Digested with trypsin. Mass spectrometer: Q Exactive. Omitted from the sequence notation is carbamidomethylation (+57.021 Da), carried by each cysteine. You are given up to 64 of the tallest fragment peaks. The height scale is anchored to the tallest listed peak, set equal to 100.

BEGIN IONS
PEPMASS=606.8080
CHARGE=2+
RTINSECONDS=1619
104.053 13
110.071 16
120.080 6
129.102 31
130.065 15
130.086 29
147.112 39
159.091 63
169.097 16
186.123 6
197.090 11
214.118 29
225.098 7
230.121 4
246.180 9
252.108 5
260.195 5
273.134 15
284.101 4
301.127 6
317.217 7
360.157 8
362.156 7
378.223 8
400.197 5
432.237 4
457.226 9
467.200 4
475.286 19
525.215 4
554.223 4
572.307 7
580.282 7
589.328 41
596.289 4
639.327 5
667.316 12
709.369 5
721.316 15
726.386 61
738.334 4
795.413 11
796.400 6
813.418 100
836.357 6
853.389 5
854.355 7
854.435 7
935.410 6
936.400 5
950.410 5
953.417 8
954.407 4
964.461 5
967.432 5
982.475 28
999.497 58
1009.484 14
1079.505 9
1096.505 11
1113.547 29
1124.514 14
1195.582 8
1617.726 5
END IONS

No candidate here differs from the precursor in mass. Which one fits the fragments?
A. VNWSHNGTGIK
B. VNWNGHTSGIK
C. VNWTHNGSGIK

A

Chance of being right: 0.99
Assigned peaks: 110.071 is immonium H, 129.102 is y1-18, 130.086 is y1-17, 147.112 is y1, 159.091 is immonium W, 186.123 is a2, 197.090 is b2-17, 214.118 is b2, 225.098 is int(SH), 252.108 is int(HN), 260.195 is y2, 273.134 is int(NW-28), 301.127 is int(NW), 317.217 is y3, 400.197 is b3, 475.286 is y5, 525.215 is int(NWSH), 572.307 is y6-17, 589.328 is y6, 726.386 is y7, 738.334 is b6, 795.413 is y8-18, 813.418 is y8, 935.410 is b9-18, 936.400 is b9-17, 953.417 is b9, 982.475 is y9-17, 999.497 is y9, 1096.505 is y10-17, 1113.547 is y10